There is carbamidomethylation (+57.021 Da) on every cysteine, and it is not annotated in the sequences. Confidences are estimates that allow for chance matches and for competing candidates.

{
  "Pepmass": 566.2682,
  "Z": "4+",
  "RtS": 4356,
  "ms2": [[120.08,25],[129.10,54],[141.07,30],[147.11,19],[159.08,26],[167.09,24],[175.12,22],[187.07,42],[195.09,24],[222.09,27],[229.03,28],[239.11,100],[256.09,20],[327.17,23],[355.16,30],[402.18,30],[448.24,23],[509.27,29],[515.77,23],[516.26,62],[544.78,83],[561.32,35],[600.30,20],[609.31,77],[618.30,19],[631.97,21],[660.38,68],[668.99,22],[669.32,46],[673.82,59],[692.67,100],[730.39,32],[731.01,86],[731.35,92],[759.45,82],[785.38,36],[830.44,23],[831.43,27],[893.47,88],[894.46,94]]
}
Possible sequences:
#1 ADALREEMEEAANRVEICR, 99%
Calculated monoisotopic mass: 2261.0529 Da
Intensity explained: 38%
From protein: Rho GTPase-activating protein 44 (ARHGAP44, Q17R89)
Residues: 176-194
Neutral mass: 2261.044 Da
Annotation:
* 159.08 = a2
* 175.12 = y1
* 187.07 = b2
* 448.24 = y3
* 509.27 = y8++
* 544.78 = y9++
* 600.30 = y10-H2O++
* 609.31 = y10++
* 668.99 = y16+++
* 669.32 = y16+++ isotope
* 673.82 = y11++
* 692.67 = y17+++
* 731.01 = y18+++
* 785.38 = b7

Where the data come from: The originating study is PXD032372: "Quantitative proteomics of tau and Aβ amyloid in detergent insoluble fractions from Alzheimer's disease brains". Taxon: Homo sapiens. Sample conditions: material: frontal cortex; clinical group: Alzheimer's disease. Enzymatic digestion was performed using trypsin. Instrument and fragmentation method: Orbitrap Eclipse, HCD.